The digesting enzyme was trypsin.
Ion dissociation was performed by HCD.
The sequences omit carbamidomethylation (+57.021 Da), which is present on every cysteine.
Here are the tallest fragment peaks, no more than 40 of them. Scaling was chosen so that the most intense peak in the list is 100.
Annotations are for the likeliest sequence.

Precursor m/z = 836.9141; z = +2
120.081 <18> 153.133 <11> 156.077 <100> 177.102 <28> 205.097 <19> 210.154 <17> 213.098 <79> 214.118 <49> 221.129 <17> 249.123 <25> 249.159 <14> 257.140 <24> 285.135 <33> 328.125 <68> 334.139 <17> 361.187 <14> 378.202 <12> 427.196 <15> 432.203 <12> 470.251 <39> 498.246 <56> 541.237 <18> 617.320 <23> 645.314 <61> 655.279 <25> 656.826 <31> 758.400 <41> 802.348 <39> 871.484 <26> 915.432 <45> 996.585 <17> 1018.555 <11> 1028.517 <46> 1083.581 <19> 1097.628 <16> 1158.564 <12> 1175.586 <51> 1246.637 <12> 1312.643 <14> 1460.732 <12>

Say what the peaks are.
{"y1 +H": 156.077, "y2 +G": 213.098, "y3 +D": 328.125, "y4 +V": 427.196, "y5 +N": 541.237, "y6 +N": 655.279, "y7 +F": 802.348, "y8 +L": 915.432, "y9 +I": 1028.517, "y10 +F": 1175.586, "y11 +H": 1312.643, "y11++": 656.826, "b2 +VN": 214.118, "b3 +F": 361.187, "b4 +H": 498.246, "b5 +F": 645.314, "b6 +I": 758.400, "b7 +L": 871.484, "b8 +F": 1018.555, "b10 +NN": 1246.637, "b12 +VD": 1460.732, "y10-NH3": 1158.564, "a4": 470.251, "a5": 617.320, "FH-CO internal": 257.140, "FH internal": 285.135, "FHF internal": 432.203, "imm. F": 120.081}

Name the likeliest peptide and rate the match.
VNFHFILFNNVDGH, probability 99%

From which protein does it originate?
Ubiquitin carboxyl-terminal hydrolase isozyme L1 (UCHL1, P09936), residues 158 to 171.